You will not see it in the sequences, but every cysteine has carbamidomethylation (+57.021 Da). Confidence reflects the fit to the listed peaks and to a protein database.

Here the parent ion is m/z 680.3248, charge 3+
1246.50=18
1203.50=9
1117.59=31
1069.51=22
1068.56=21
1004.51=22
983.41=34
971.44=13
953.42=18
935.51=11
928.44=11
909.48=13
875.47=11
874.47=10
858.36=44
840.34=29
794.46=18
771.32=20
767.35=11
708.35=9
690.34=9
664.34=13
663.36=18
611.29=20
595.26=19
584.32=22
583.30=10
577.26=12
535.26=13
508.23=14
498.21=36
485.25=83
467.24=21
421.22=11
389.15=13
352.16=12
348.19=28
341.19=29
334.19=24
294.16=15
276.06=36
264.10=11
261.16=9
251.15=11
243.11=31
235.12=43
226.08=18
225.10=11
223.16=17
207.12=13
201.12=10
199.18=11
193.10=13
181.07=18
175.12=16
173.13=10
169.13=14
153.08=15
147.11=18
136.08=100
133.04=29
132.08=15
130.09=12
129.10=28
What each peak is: 147.11 = y1 +K; 261.16 = y2 +N; 348.19 = y3 +S; 485.25 = y4 +H; 584.32 = y5 +V; 341.19 = y6^2+ +P; 794.46 = y7 +L; 909.48 = y8 +D; 1069.51 = y9 +C; 535.26 = y9^2+; 129.10 = y1-H2O; 130.09 = y1-NH3; 467.24 = y4-H2O; 663.36 = y6-H2O; 664.34 = y6-NH3; 334.19 = int. PVH; 389.15 = int. ICD; 421.22 = int. PVHS; 508.23 = int. PHLC; 595.26 = int. PHLCS; 708.35 = int. PHLCSI; 133.04 = immonium C(cam); 136.08 = immonium Y
Proposed peptide: (ac)-GYPHLCSICDLPVHSNK [strong]
Modified residues: acetylation on the N-terminus; Formula: C88H135N25O27S2; Error: +6.1 ppm; Matched intensity: 43%; Organism: Homo sapiens

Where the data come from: The sample originates from Homo sapiens. Sample details: clinical group: histologically normal; time: adult; material: CD4+ T cells; extract: basic reversed-phase peptide fractionation; method: basic reversed-phase fractionation, LTQ Orbitrap Elite; fraction: 24. Peptides were generated by digestion with trypsin. Fragmentation method: HCD.